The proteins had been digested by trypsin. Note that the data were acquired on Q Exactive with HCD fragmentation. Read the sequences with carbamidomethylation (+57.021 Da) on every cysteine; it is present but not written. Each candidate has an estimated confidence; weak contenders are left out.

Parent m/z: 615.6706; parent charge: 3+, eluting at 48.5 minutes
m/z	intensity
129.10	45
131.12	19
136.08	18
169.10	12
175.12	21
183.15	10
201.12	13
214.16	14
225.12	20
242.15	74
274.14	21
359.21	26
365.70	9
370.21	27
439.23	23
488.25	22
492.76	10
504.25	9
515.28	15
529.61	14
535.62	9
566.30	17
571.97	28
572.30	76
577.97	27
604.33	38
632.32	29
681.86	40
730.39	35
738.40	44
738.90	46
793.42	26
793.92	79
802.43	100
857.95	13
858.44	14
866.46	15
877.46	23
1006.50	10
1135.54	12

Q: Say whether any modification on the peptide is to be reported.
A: No, nothing to report.

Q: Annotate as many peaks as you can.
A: y1 175.12, y3 359.21, y4 488.25, y7 730.39, y7^2 365.70, y8 877.46, y8^2 439.23, y9 1006.50, y10 1135.54, y11^2 632.32, y12^2 681.86, y13^2 738.40, y14^2 802.43, y15^2 866.46, y15^3 577.97, b2 242.15, b3 370.21, y14-H2O^2 793.42, y14-NH3^2 793.92, y15-NH3^2 857.95, b2-NH3 225.12, a2 214.16, y13^2 isotope 738.90

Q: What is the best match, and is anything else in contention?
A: IQQLVKEEFGGKEPSR - 0.99